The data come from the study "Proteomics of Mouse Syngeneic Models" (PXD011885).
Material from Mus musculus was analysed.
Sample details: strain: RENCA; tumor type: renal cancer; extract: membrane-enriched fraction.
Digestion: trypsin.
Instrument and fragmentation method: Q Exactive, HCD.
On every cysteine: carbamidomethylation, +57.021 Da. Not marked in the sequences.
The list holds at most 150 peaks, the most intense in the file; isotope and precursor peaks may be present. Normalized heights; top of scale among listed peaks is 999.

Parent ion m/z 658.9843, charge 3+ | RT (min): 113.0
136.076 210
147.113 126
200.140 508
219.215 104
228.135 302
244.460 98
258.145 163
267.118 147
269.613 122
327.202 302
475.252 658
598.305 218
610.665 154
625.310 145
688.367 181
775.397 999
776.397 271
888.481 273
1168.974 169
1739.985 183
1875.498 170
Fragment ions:
y8: 775.40
y5: 475.25
a2: 200.14
b2: 228.14
b3: 327.20
y9: 888.48
y8 M+1: 776.40
imm(Y): 136.08
y7: 688.37
y2-H2O: 258.15
y1: 147.11
Top hit: NLVYMYGDMLSNVGAAEK, fairly high
Elemental formula: C86H135N21O28S2
Precursor mass error: +4.2 ppm
Matched intensity: 73%
Bond coverage: 7 of 17
Species: Mus musculus
Neutral mass: 1973.931 Da
Order not shown by the fragments: N1-L2, Y4-M9, N12-V13, G14-E17